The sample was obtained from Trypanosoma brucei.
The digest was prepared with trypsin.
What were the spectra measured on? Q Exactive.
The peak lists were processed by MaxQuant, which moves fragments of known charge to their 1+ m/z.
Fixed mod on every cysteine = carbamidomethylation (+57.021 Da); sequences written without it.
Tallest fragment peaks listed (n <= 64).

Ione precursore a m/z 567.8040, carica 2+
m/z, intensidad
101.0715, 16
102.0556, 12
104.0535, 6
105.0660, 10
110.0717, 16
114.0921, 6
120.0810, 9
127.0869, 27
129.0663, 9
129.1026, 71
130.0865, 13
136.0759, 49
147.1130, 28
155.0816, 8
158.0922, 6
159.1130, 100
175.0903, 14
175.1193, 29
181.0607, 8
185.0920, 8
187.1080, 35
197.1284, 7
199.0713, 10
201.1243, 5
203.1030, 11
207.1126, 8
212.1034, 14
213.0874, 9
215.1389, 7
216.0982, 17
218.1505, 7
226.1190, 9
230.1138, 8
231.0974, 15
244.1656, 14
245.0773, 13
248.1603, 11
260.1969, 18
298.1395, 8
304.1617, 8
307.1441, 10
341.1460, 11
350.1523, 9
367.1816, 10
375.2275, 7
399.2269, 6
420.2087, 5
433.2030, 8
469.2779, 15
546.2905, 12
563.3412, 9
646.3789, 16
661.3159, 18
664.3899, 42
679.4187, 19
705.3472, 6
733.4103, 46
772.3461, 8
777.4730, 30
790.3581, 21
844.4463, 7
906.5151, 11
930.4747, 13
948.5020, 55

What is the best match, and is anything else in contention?
SVSQSSALDLK
ID confidence: confident

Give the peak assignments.
101.07 -> imm Q; 129.10 -> y1-H2O; 130.09 -> y1-NH3; 147.11 -> y1; 159.11 -> a2; 187.11 -> b2; 260.20 -> y2; 375.23 -> y3; 646.38 -> y6; 733.41 -> y7; 844.45 -> y8-NH3; 948.50 -> y9

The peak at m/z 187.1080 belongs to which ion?
m/z 187.1080 is b2: the first 2 residues (SV), charge 1+.